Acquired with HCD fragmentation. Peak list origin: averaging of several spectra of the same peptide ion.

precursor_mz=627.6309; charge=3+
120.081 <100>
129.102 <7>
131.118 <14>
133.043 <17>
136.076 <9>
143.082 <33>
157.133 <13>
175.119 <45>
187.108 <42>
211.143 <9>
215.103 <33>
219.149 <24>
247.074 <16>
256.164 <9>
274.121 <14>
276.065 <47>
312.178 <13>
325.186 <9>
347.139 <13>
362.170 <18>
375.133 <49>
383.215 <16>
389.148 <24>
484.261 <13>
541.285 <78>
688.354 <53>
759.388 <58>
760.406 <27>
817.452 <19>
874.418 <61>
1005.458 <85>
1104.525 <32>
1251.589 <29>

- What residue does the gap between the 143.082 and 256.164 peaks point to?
  Between the peaks lies a gap of 113.082, matching leucine or isoleucine (L/I), for which the residue mass is 113.084.

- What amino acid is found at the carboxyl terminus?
  Arginine [R].

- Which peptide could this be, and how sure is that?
  AALC[+57.0215]DVFVMDAFGTAHR
Match probability: 99%

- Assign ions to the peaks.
  y1+ (175.119), y2+ (312.178), y3+ (383.215), y4+ (484.261), y5+ (541.285), y6+ (688.354), y7+ (759.388), y8+ (874.418), y9+ (1005.458), y10+ (1104.525), y11+ (1251.589), b2+ (143.082), b3+ (256.164), internal-DV-CO (187.108), internal-DV (215.103), internal-MD (247.074), internal-LC[+57.0215] (274.121), internal-C[+57.0215]D (276.065), internal-DVF (362.170), internal-C[+57.0215]DV (375.133), internal-LC[+57.0215]D (389.148), imm F (120.081), imm C(cam) (133.043)

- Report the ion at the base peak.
  The ion at m/z 120.081 is imm F, corresponding to the immonium ion of phenylalanine.

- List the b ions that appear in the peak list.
  b2 and b3.